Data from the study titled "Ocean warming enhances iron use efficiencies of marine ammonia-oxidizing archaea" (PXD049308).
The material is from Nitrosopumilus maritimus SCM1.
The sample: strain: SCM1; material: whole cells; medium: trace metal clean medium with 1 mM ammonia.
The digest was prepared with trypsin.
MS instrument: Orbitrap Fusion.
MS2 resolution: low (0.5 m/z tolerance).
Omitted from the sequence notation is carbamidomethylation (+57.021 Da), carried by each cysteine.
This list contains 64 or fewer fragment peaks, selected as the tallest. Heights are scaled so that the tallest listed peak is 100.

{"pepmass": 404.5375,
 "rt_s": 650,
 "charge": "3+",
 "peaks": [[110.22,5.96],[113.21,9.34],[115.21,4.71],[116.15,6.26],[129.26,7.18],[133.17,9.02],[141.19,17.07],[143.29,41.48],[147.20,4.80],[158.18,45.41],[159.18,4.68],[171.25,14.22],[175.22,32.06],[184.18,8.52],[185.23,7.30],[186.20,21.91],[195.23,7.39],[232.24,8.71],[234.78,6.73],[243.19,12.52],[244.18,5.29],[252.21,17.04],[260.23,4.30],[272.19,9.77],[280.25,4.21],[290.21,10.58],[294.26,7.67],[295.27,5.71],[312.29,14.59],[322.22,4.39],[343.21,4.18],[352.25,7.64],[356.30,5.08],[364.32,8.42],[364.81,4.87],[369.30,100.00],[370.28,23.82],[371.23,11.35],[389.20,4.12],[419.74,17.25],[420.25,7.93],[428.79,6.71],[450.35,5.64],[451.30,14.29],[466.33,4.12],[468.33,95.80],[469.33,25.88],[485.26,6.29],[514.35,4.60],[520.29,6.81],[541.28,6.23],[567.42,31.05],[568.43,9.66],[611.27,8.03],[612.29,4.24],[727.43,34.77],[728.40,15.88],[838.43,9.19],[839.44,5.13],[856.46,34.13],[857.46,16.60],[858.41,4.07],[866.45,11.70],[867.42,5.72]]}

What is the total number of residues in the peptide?
Peptide length = 11 residues.

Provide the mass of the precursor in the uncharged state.
With 1.00728 as the proton mass, (m/z − 1.00728) × 3 = 1210.591 Da.

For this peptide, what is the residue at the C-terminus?
Arginine, R.

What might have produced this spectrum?
NAGIECVVGHR
Confidence: firm, 99%
Lower-ranked matches: none

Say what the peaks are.
175.22 y1, 312.29 y2, 369.30 y3, 468.33 y4, 567.42 y5, 727.43 y6, 364.32 y6++, 856.46 y7, 428.79 y7++, 186.20 b2, 356.30 b4, 485.26 b5, 294.26 y2-H2O, 352.25 y3-NH3, 450.35 y4-H2O, 838.43 y7-H2O, 419.74 y7-H2O++, 158.18 a2, 243.19 b3 or b5++, 110.22 H immonium, 370.28 y3 iso1, 469.33 y4 iso1, 568.43 y5 iso1, 728.40 y6 iso1, 857.46 y7 iso1